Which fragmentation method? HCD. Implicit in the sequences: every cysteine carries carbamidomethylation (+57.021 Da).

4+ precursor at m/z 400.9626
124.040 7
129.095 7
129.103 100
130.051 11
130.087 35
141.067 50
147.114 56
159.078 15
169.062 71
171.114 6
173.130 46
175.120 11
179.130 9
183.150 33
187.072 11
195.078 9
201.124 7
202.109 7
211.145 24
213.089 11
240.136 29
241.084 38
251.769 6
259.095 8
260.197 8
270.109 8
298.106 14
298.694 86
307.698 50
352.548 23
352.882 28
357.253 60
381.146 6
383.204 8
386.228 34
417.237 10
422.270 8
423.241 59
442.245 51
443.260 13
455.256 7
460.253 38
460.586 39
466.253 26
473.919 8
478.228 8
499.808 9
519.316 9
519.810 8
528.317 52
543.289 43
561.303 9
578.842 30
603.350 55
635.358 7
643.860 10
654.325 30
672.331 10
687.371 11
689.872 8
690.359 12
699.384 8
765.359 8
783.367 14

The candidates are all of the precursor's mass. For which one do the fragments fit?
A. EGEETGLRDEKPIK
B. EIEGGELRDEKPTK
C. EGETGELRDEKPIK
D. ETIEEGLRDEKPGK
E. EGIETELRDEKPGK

Candidate A. How many b and y ions match? 12 for A, 1 for B, 8 for C, 1 for D and 2 for E.

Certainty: 99%
Peak labels: 129.103 (y1-H2O); 130.087 (y1-NH3); 147.114 (y1); 159.078 (a2); 169.062 (b2-H2O); 179.130 (y3++); 187.072 (b2); 260.197 (y2); 298.106 (b3-H2O); 298.694 (y5-H2O++); 307.698 (y5++); 352.548 (y9+++); 352.882 (y9+++ iso1); 357.253 (y3); 386.228 (y10+++); 442.245 (internal GLRD); 443.260 (y7++); 499.808 (y8++); 519.316 (y9-H2O++); 519.810 (y9-NH3++); 528.317 (y9++); 578.842 (y10++)